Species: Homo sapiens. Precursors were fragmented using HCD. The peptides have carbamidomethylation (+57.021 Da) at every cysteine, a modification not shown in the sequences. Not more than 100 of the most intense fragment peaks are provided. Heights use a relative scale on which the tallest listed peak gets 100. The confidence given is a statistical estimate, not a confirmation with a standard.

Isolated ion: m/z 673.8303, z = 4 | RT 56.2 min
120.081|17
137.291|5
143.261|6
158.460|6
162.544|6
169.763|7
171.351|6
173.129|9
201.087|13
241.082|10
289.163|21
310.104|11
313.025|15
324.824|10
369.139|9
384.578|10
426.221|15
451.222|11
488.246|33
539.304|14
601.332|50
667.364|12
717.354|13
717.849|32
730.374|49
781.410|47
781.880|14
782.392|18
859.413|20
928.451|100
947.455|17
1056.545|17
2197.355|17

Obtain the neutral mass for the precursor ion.
(m/z − 1.00728) × 4 = 2691.292 Da.

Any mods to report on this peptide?
No, there is none to report.

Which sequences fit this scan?
* RTETIEESLAEFTEQFNQLHNR, almost certain

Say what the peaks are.
y2 = 289.163, y3 = 426.221, y4 = 539.304, y5 = 667.364, y6 = 781.410, y8 = 1056.545, y11²⁺ = 717.354, y12²⁺ = 781.880, b4 = 488.246, b5 = 601.332, b6 = 730.374, b7 = 859.413, b8-H2O = 928.451, b16-H2O²⁺ = 947.455, internal AE = 201.087, immonium F = 120.081

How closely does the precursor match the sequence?
The calculated value is m/z 673.8295, and the resulting error is +1.2 ppm.